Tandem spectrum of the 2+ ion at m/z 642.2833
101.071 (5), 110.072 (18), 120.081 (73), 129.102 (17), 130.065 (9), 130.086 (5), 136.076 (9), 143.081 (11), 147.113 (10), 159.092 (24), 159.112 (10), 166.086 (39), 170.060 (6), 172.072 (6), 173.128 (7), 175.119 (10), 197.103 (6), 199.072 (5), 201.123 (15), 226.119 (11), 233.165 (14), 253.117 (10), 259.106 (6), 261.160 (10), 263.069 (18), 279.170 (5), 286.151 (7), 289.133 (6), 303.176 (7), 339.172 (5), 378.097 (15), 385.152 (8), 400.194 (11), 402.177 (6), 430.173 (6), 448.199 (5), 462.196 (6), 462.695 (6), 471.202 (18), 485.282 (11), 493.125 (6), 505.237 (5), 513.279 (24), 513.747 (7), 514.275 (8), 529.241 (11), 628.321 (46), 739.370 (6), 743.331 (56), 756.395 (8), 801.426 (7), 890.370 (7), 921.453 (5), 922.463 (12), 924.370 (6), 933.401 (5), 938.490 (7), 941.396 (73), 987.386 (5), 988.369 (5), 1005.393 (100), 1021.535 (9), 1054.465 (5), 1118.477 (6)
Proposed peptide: RENLDDM[Oxidation]DLF
Conf.: 99%
Modifications: oxidation on M7
Formula: C53H82N14O21S
Calculated monoisotopic mass: 1282.5500 Da
Precursor error: +1.6 ppm
Bond coverage: 7 of 9
Protein: Protein panoramix (Panx, Q9W2H9)
Residues: 144-153
Measured neutral mass: 1282.552 Da
Stretches of unproven order: R1-E2
Fragment matches: [(166.09, "y1"), (279.17, "y2"), (286.15, "b2"), (400.19, "b3"), (513.28, "b4"), (743.33, "b6"), (890.37, "b7"), (1005.39, "b8"), (1118.48, "b9"), (261.16, "y2-H2O"), (941.40, "b8-CH4SO"), (987.39, "b8-H2O"), (988.37, "b8-NH3"), (485.28, "a4"), (378.10, "int. DDM[Oxidation]"), (493.13, "int. DDM[Oxidation]D"), (120.08, "F immonium")]

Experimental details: Origin (species): Drosophila melanogaster. Enzyme: trypsin. MS instrument: Q Exactive | fragmentation: HCD.